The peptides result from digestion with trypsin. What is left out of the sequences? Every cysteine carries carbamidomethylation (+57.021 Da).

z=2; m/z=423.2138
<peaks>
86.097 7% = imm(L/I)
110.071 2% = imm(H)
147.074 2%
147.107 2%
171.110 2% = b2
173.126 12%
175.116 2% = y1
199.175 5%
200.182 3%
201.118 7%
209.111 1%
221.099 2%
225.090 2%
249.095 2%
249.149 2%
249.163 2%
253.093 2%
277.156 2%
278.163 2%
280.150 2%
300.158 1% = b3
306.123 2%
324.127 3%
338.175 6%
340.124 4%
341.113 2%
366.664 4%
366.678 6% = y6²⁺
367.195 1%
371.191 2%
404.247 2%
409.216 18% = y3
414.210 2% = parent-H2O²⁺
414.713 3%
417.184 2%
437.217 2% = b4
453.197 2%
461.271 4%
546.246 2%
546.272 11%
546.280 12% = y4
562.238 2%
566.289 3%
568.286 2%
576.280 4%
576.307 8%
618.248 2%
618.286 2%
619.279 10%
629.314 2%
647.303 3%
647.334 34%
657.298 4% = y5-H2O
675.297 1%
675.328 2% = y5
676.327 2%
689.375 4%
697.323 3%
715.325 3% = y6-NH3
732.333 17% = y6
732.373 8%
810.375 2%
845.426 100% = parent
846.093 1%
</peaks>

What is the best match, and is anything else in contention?
LGEHAYR, good, 95%

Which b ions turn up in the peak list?
b2, b3 and b4.

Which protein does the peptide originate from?
tRNA uridine 5-carboxymethylaminomethyl modification enzyme MnmG (mnmG, P56138, Helicobacter pylori), residues 445 to 451.

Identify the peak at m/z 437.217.
The peak at m/z 437.217 is assigned to b4, which represents the first 4 residues (LGEH), charge 1+.